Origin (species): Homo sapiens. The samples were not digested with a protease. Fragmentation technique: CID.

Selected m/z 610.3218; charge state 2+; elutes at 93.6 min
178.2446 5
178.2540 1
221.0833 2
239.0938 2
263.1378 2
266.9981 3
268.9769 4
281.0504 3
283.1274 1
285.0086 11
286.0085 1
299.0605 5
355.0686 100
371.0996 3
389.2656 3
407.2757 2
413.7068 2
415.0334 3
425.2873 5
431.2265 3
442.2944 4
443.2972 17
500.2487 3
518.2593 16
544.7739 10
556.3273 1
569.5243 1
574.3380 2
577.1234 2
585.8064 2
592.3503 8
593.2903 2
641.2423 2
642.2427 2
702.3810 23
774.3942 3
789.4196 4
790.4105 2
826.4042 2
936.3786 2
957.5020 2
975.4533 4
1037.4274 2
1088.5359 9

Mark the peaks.
| m/z | ion |
|---|---|
| 702.38 | y6 |
| 957.50 | y9 +PAS |
| 263.14 | b2 +VY |
| 431.23 | b4 +PA |
| 518.26 | b5 +S |
| 975.45 | b9 |
| 1088.54 | b10 +L |
| 500.25 | b5-H2O |

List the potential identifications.
VYPASPSSWLI (99%)

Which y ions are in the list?
y6 and y9.

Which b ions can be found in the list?
b2, b4, b5, b9 and b10.

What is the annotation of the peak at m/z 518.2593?
The ion b5 gives the peak at m/z 518.2593; it corresponds to the first 5 residues (VYPAS), charge 1+.